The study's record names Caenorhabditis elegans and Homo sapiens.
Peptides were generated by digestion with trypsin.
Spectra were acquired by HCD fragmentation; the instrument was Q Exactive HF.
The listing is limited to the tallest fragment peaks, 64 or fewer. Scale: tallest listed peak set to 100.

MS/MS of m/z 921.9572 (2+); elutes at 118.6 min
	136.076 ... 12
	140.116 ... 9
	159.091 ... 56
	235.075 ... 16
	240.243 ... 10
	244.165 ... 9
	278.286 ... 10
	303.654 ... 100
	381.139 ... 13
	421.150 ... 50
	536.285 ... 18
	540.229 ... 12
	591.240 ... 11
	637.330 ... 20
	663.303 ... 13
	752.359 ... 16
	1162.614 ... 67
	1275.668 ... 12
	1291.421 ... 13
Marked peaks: y5 = 536.285; y6 +T = 637.330; y7 +D = 752.359; y11 = 1162.614; b2 +M(ox)S = 235.075; b3 +W = 421.150; b5-H2O = 663.303; imm. W = 159.091
What it could be:
1) M(ox)SWFLPTVLDTGQGFK (high, 90%)
Molecular formula: C86H127N19O24S
Calculated mass: 1841.9022 Da
Error: -1.3 ppm
Backbone bonds with an ion: 6 of 15
From protein: Transmembrane protein 168 (TMEM168, Q9H0V1)
Species: Homo sapiens
Measured neutral mass: 1841.900 Da
Residues whose order the peaks leave open: M1-S2, F4-L5, P6-L9, G12-K16